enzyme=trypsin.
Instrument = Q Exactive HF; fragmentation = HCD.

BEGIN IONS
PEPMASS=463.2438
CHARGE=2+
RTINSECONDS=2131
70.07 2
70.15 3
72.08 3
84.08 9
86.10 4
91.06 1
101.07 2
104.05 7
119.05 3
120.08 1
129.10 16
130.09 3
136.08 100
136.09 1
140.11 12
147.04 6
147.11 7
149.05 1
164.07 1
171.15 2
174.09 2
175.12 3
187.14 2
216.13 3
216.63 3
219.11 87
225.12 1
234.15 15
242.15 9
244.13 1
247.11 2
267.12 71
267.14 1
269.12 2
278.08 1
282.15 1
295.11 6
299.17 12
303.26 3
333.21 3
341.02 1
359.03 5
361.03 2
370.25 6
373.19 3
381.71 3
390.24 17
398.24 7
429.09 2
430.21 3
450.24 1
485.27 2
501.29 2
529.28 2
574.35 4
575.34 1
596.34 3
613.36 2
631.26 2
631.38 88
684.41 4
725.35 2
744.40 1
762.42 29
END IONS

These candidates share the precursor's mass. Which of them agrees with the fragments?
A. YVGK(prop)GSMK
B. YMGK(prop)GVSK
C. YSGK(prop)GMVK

Answer: B, YMGK(prop)GVSK.

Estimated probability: 90%
Ions assigned:
| m/z | ion |
|---|---|
| 136.08 | imm Y |
| 631.38 | y6 |
| 267.12 | a2 |
| 762.42 | y7 |
| 390.24 | y4 |
| 129.10 | y1-H2O |
| 234.15 | y2 |
| 299.17 | int GK(prop)G |
| 242.15 | int GK(prop) |
| 84.08 | imm K-NH3 |
| 104.05 | imm M |
| 147.11 | y1 |
| 398.24 | int GK(prop)GV |
| 295.11 | b2 |
| 574.35 | y5 |
| 373.19 | int MGK(prop) |
| 381.71 | y7(2+) |
| 333.21 | y3 |
| 216.13 | y2-H2O |
| 72.08 | imm V |
| 130.09 | y1-NH3 |
| 430.21 | int MGK(prop)G |
| 613.36 | y6-H2O |
| 244.13 | int GVS |
| 744.40 | y7-H2O |